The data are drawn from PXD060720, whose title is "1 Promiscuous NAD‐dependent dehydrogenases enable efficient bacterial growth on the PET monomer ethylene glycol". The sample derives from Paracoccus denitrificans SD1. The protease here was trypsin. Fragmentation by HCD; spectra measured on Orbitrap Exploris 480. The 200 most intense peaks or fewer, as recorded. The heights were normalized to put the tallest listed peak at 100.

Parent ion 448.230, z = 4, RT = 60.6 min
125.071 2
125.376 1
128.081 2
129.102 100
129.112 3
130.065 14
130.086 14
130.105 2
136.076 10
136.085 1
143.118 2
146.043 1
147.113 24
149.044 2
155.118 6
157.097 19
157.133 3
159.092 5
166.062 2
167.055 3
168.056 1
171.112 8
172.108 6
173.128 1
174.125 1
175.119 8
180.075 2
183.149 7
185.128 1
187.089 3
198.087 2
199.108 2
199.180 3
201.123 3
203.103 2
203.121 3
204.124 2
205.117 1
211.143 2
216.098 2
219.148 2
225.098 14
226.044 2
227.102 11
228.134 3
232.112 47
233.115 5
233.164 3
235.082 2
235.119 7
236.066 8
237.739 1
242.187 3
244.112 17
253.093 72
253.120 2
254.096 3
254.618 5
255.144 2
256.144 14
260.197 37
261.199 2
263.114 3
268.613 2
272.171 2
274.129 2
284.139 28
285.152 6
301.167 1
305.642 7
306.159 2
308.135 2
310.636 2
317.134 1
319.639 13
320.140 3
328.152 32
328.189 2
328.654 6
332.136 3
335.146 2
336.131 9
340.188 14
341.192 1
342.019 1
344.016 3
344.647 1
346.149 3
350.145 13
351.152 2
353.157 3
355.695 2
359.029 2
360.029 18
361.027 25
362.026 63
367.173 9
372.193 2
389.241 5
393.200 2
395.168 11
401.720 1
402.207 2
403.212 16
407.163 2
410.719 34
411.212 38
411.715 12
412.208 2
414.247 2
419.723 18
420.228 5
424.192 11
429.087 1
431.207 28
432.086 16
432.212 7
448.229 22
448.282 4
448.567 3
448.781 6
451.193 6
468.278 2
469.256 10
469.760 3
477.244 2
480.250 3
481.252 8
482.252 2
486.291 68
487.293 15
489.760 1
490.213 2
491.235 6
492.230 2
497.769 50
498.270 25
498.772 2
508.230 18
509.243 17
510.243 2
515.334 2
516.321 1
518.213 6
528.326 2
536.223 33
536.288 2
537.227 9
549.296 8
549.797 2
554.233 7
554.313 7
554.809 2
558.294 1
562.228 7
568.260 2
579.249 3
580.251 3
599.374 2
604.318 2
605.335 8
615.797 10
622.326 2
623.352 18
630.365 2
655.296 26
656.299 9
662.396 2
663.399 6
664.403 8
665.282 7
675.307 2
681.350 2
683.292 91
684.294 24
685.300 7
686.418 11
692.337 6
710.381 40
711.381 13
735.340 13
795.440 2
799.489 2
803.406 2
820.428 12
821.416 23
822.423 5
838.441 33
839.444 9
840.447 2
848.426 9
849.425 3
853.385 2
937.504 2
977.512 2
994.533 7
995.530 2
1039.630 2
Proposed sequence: DHPWFIGVQSHPELK [99%]
Modifications: none
Elemental formula: C84H120N22O22
Calculated mass: 1788.8948 Da
Matched intensity: 64%
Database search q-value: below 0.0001
From protein: CTP synthase (pyrG, A1B8D4)
Observed mass: 1788.891 Da
Labelled peaks:
mz,ion
147.113,y1 +K
260.197,y2 +L
389.241,y3 +E
486.291,y4 +P
623.352,y5 +H
710.381,y6 +S
355.695,y6++
838.441,y7 +Q
419.723,y7++
937.504,y8 +V
469.256,y8++
994.533,y9 +G
497.769,y9++
554.313,y10++ +I
253.093,b2 +DH
350.145,b3 +P
536.223,b4 +W
268.613,b4++
683.292,b5 +F
129.102,y1-H2O
130.086,y1-NH3
242.187,y2-H2O
468.278,y4-H2O
605.335,y5-H2O
820.428,y7-H2O
821.416,y7-NH3
410.719,y7-H2O++
411.212,y7-NH3++
977.512,y9-NH3
235.082,b2-H2O
332.136,b3-H2O
518.213,b4-H2O
665.282,b5-H2O
692.337,b12-H2O++
225.098,a2
508.230,a4
655.296,a5
448.229,precursor++++
143.118,internal IG-CO
157.097,internal GV
171.112,internal IG
198.087,internal QS-H2O
199.108,internal PE-CO
216.098,internal QS
227.102,internal PE
228.134,internal VQ
235.119,internal HP
256.144,internal PW-CO
284.139,internal PW
335.146,internal QSH-H2O
340.188,internal PEL
353.157,internal QSH
431.207,internal PWF
451.193,internal SHPE
477.244,internal HPEL
159.092,immonium W
254.096,b2 iso1
261.199,y2 iso1
341.192,internal PEL iso1
411.715,y7-NH3++ iso1
420.228,y7++ iso1
432.212,internal PWF iso1
469.760,y8++ iso1
487.293,y4 iso1
498.270,y9++ iso1
498.772,y9++ iso2
537.227,b4 iso1
554.809,y10++ iso1
656.299,a5 iso1
684.294,b5 iso1
685.300,b5 iso2
711.381,y6 iso1
822.423,y7-NH3 iso1
839.444,y7 iso1
840.447,y7 iso2
995.530,y9 iso1